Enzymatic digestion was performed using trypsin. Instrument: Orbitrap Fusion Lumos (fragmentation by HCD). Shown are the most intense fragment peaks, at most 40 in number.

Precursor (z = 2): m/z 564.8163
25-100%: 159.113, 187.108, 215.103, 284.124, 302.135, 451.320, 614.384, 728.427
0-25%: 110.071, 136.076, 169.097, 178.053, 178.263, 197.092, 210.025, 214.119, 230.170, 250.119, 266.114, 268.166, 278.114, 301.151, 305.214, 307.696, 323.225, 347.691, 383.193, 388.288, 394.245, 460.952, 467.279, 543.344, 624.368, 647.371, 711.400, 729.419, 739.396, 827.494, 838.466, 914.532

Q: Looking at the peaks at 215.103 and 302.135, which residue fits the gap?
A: Gap of 87.032 observed, consistent with residue mass 87.032 for serine (S).

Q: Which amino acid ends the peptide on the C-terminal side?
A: Lysine [K].

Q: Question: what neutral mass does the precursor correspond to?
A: Result 1127.618 Da; calc: (m/z − 1.00728) × 2.

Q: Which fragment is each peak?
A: y1 451.320 | y2 614.384 | y3 728.427 | y4 827.494 | y5 914.532 | b2 215.103 | b3 302.135 | y3-NH3 711.400 | b2-H2O 197.092 | b3-H2O 284.124 | b4-H2O 383.193 | a2 187.108 | int. VN 214.119 | int. NY-CO 250.119 | int. NY 278.114 | int. SVN 301.151 | Imm-Y 136.076 | whole tag 305.214

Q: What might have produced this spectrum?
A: DVSVNYK(tmtpro)
Certainty: very high

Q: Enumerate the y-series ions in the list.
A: y1, y2, y3, y4 and y5.

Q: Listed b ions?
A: b2 and b3.